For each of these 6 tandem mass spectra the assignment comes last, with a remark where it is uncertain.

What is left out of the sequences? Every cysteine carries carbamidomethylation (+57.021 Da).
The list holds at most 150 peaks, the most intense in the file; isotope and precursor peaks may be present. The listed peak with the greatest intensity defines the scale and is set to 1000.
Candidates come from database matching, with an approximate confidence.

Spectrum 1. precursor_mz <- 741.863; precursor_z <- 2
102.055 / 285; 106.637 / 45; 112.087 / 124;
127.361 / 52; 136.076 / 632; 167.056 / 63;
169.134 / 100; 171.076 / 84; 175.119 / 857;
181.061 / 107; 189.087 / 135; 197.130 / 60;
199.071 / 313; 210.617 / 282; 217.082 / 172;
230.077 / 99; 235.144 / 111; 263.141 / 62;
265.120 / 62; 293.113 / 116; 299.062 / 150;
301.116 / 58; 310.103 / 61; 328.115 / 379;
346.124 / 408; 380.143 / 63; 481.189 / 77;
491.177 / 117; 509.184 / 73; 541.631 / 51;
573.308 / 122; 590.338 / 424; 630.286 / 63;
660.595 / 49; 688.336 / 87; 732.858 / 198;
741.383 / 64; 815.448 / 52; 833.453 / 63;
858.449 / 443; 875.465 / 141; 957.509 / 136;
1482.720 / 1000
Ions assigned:
102.055: a1+
112.087: Imm-R-NH3
136.076: Imm-Y
175.119: y1+
189.087: a2+
199.071: b2-H2O+
217.082: b2+
235.144: int(YV-CO)
263.141: int(YV)
265.120: int(EY-CO)
293.113: int(EY)
328.115: b3-H2O+
346.124: b3+
380.143: int(SEY)
481.189: a4+
491.177: b4-H2O+
509.184: b4+
573.308: y5-NH3+
590.338: y5+
688.336: y6-NH3+
732.858: parent-H2O++
858.449: y8-NH3+
875.465: y8+
957.509: y9-NH3+
1482.720: parent+
Plausible peptides:
- ESEYVGLDSATRR (0.95)
Theoretical neutral mass: 1481.7110 Da
Protein: DNA mismatch repair protein MutS (mutS, Q0KCC0)

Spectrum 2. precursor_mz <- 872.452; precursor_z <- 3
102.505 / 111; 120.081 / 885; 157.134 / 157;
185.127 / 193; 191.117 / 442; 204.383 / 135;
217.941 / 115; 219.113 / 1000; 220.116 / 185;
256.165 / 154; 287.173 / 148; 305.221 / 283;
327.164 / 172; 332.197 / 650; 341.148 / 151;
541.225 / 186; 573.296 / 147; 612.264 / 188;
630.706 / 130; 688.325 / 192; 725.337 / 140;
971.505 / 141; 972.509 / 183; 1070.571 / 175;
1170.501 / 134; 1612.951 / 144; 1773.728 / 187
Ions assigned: no ion series assigned
Plausible peptides: unknown

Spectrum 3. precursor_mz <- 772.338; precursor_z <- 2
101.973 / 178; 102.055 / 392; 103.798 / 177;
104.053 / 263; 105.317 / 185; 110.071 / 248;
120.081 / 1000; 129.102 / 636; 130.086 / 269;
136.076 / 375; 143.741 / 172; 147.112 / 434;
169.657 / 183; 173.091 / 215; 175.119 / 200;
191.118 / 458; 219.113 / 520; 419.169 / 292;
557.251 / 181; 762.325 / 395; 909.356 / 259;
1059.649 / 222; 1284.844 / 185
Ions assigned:
104.053: Imm-M
120.081: Imm-F
175.119: y1+
191.118: a2+
219.113: b2+
419.169: b4-H2O+
762.325: y6+
909.356: y7+
Plausible peptides:
- AFMSVVM[Oxidation]PDNM[Oxidation]NR (0.80)
- none of these (0.20)

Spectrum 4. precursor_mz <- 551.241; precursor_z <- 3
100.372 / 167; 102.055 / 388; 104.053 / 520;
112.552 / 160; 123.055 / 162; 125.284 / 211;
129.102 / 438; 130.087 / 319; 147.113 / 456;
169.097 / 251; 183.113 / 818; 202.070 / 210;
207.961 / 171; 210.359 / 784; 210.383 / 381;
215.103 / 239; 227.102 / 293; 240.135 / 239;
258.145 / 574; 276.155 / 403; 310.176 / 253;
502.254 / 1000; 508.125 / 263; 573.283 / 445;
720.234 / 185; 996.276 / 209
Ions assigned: no ion series assigned
Plausible peptides: not identified

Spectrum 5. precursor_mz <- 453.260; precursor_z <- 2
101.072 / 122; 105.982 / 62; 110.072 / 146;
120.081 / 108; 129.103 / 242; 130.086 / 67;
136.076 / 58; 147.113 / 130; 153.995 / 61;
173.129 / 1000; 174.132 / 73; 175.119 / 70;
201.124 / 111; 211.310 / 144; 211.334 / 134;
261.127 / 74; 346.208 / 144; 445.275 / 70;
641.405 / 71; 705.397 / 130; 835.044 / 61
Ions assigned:
101.072: Imm-Q
129.103: y1-H2O+
130.086: y1-NH3+
147.113: y1+
173.129: a2+
174.132: a2+ iso1
201.124: b2+
261.127: int(IM[Oxidation])
346.208: y3+
445.275: y4+
705.397: y6+
Plausible peptides:
- SIM[Oxidation]LVAQK (0.85)
- none of these (0.15)
Theoretical neutral mass: 904.5052 Da
Protein: Lon protease (lon, Q0KBK2)

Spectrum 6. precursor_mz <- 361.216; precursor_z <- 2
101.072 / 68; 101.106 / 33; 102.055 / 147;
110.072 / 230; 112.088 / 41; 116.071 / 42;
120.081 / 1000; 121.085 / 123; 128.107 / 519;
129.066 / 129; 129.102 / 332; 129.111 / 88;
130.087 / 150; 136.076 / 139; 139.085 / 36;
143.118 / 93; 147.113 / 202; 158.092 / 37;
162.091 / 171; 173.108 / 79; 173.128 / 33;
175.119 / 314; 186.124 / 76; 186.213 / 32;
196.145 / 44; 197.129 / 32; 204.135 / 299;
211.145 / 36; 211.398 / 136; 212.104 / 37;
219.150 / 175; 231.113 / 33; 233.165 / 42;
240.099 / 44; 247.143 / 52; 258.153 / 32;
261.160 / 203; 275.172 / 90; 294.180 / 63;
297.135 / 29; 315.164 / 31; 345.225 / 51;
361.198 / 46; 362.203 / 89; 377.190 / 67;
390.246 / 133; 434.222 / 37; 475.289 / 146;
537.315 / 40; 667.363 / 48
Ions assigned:
101.106: Imm-K
120.081: Imm-F
121.085: Imm-F iso1
129.102: y1-H2O+
130.087: y1-NH3+
147.113: y1+
186.124: y2-H2O+
204.135: y2+
219.150: a2+
247.143: b2+
275.172: y3+
475.289: y5+
Plausible peptides:
- VFLSAGK (0.40)
- none of these (0.60)

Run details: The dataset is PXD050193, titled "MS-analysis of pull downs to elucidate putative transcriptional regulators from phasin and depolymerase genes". Taxon: Cupriavidus necator H16. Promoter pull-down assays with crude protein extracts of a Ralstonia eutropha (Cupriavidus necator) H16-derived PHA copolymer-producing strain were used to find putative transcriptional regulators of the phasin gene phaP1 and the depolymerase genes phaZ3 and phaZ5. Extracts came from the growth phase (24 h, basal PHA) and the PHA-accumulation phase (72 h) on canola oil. The peptides come from proteins digested with trypsin. Spectra were acquired on Q Exactive HF. Multiply charged fragments may be listed at their singly charged m/z, since the data were charge-deconvoluted.